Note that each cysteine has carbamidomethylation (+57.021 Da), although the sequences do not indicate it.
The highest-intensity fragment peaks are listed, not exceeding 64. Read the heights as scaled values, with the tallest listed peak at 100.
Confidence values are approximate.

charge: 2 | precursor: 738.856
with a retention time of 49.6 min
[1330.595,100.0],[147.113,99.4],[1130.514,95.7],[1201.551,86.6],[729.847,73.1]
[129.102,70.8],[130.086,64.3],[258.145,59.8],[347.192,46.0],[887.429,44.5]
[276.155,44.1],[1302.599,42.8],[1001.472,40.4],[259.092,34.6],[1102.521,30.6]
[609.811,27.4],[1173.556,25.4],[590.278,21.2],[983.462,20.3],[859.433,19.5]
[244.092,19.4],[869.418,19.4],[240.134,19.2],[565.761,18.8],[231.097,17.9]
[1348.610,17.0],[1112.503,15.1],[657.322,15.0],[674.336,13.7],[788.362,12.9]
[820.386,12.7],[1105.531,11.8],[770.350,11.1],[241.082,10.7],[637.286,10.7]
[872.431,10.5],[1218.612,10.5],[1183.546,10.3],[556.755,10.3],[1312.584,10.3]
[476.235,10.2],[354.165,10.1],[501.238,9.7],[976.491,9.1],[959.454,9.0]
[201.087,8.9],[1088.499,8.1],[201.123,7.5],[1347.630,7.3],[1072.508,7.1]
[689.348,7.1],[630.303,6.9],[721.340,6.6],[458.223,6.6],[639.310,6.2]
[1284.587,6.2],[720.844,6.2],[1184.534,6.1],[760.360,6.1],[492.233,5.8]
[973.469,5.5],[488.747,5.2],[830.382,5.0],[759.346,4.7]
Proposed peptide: EEIERMVNEAEK
Probability correct: 0.99
Molecular formula: C60H101N17O24S; Intensity explained: 92%; Bond coverage: 11 of 11; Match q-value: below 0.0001; Measured neutral mass: 1475.697 Da; Residues whose order the peaks leave open: none
Matched peaks:
[1330.595,100.0] [b11],[147.113,99.4] [y1],[1130.514,95.7] [b9],[1201.551,86.6] [b10],[729.847,73.1] [precursor-18^2]
[129.102,70.8] [y1-18],[130.086,64.3] [y1-17],[258.145,59.8] [y2-18],[347.192,46.0] [y3],[887.429,44.5] [b7]
[276.155,44.1] [y2],[1302.599,42.8] [a11],[1001.472,40.4] [b8],[259.092,34.6] [b2],[1102.521,30.6] [a9]
[609.811,27.4] [y10^2],[1173.556,25.4] [a10],[590.278,21.2] [y5],[983.462,20.3] [b8-18],[859.433,19.5] [a7]
[244.092,19.4] [int(NE)],[869.418,19.4] [b7-18],[240.134,19.2] [?],[565.761,18.8] [b9^2],[231.097,17.9] [a2]
[1348.610,17.0] [?],[1112.503,15.1] [b9-18],[657.322,15.0] [b5],[674.336,13.7] [y11^2],[788.362,12.9] [b6]
[820.386,12.7] [y7],[1105.531,11.8] [y9],[770.350,11.1] [b6-18],[241.082,10.7] [b2-18],[637.286,10.7] [?]
[872.431,10.5] [?],[1218.612,10.5] [y10],[1183.546,10.3] [b10-18],[556.755,10.3] [b9-18^2],[1312.584,10.3] [b11-18]
[476.235,10.2] [y4],[354.165,10.1] [b3-18],[501.238,9.7] [b8^2],[976.491,9.1] [y8],[959.454,9.0] [y8-17]
[201.087,8.9] [int(EA)],[1088.499,8.1] [y9-17],[201.123,7.5] [?],[1347.630,7.3] [?],[1072.508,7.1] [?]
[689.348,7.1] [y6],[630.303,6.9] [?],[721.340,6.6] [?],[458.223,6.6] [y4-18],[639.310,6.2] [b5-18]
[1284.587,6.2] [?],[720.844,6.2] [?],[1184.534,6.1] [b10-17],[760.360,6.1] [?],[492.233,5.8] [b8-18^2]
[973.469,5.5] [?],[488.747,5.2] [y8^2],[830.382,5.0] [?],[759.346,4.7] [?]

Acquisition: Source organism: Trichoplusia ni. The sample: strain: High Five cells; material: purified recombinant human UBR4/KCMF1/CALM1 complex with copurified insect proteins; extract: HisTrap affinity and size-exclusion purification. The protease here was trypsin. These are HCD spectra acquired on Orbitrap Exploris 480.